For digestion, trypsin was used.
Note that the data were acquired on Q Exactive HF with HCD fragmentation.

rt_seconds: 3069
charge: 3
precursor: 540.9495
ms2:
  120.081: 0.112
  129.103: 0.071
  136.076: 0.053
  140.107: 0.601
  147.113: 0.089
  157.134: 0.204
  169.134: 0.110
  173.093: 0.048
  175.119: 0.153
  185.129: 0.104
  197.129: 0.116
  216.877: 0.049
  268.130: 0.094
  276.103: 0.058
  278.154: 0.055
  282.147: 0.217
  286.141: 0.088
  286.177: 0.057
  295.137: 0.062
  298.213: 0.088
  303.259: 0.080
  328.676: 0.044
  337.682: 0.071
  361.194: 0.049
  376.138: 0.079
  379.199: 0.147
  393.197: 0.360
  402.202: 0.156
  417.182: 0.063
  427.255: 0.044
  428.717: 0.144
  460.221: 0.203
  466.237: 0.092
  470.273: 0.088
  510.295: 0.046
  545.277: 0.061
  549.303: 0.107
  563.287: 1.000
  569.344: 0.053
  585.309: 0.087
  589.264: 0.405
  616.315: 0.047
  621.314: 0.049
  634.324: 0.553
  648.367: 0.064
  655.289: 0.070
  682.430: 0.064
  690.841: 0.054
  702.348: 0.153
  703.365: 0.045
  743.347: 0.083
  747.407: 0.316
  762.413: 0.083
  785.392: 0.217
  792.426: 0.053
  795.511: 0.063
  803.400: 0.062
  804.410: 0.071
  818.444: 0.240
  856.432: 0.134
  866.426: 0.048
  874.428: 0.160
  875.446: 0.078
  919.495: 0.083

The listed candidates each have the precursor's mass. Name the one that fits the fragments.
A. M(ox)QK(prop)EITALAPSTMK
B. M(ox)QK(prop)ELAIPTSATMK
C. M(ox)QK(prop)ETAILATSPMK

Pick A, M(ox)QK(prop)EITALAPSTMK. Looking at matched b and y ions, we get 18 for A, 9 for B and 11 for C.

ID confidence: high, 90%
Explained peaks:
| m/z | ion |
|---|---|
| 147.113 | y1 |
| 278.154 | y2 |
| 379.199 | y3 |
| 466.237 | y4 |
| 563.287 | y5 |
| 282.147 | y5^2 |
| 634.324 | y6 |
| 747.407 | y7 |
| 818.444 | y8 |
| 919.495 | y9 |
| 276.103 | b2 |
| 460.221 | b3 |
| 589.264 | b4 |
| 295.137 | b4^2 |
| 702.348 | b5 |
| 803.400 | b6 |
| 402.202 | b6^2 |
| 874.428 | b7 |
| 129.103 | y1-18 |
| 361.194 | y3-18 |
| 545.277 | y5-18 |
| 616.315 | y6-18 |
| 785.392 | b6-18 |
| 393.197 | b6-18^2 |
| 856.432 | b7-18 |
| 428.717 | b7-18^2 |
| 157.134 | int. AL-28 |
| 173.093 | int. TA |
| 185.129 | int. AL |
| 268.130 | int. PST-18 |
| 286.141 | int. PST |
| 286.177 | int. ITA |
| 417.182 | int. PSTM |
| 427.255 | int. K(prop)EI |